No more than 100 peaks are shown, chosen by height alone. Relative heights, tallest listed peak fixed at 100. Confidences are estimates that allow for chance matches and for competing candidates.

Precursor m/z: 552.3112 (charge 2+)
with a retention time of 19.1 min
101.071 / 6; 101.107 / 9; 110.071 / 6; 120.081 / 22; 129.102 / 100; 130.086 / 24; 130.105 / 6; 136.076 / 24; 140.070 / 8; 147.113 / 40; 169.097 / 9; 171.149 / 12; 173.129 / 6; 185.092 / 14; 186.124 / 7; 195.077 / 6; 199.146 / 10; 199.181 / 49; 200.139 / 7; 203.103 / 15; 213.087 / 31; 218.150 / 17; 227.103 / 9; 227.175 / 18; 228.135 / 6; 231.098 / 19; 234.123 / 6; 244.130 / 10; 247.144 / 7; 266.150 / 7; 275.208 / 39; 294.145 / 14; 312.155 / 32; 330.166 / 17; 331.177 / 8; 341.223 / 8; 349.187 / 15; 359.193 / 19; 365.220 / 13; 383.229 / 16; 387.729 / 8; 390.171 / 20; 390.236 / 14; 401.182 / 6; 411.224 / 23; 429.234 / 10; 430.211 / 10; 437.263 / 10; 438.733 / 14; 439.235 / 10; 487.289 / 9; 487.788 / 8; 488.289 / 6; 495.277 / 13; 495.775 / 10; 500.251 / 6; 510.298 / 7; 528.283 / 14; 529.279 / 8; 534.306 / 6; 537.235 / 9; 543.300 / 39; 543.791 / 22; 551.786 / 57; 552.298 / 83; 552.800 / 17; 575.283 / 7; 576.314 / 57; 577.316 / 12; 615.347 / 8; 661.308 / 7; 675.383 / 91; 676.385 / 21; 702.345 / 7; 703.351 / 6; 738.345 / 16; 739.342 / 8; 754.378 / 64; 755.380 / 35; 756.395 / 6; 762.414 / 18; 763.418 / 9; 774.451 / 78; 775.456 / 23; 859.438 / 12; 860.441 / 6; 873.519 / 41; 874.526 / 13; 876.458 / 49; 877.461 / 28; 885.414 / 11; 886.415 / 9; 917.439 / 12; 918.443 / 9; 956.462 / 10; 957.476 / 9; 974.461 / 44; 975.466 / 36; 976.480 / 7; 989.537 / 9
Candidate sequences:
#1 ETVVVWDKK	0.99
Mods: none; Molecular formula: C51H82N12O15; Calculated monoisotopic mass: 1102.6023 Da; Precursor error: +5.1 ppm; Share of listed intensity explained: 43%; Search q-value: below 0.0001
Peak assignments:
| m/z | ion |
|---|---|
| 147.113 | y(1) |
| 275.208 | y(2) |
| 390.236 | y(3) |
| 576.314 | y(4) |
| 675.383 | y(5) |
| 774.451 | y(6) |
| 387.729 | y(6)^2 |
| 873.519 | y(7) |
| 437.263 | y(7)^2 |
| 231.098 | b(2) |
| 330.166 | b(3) |
| 429.234 | b(4) |
| 129.102 | y(1)-18 |
| 130.086 | y(1)-17 |
| 213.087 | b(2)-18 |
| 312.155 | b(3)-18 |
| 411.224 | b(4)-18 |
| 510.298 | b(5)-18 |
| 203.103 | a(2) |
| 543.300 | prec-18^2 |
| 543.791 | prec-17^2 |
| 401.182 | int. VWD |
| 430.211 | int. WDK |
| 500.251 | int. VVWD |
| 529.279 | int. VWDK |
| 101.107 | immonium K |
| 130.105 | y(1)-18 iso1 |
| 577.316 | y(4) iso1 |
| 676.385 | y(5) iso1 |
| 775.456 | y(6) iso1 |
| 874.526 | y(7) iso1 |

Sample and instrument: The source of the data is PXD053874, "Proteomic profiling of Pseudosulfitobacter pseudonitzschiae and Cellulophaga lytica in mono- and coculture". Species listed for the study: Cellulophaga lytica and Pseudosulfitobacter pseudonitzschiae. Sample conditions: material: cells from agar colonies; medium: RMAR agar (1.2% agar). The peptides result from digestion with trypsin. Fragmentation: HCD; instrument: Orbitrap Exploris 480.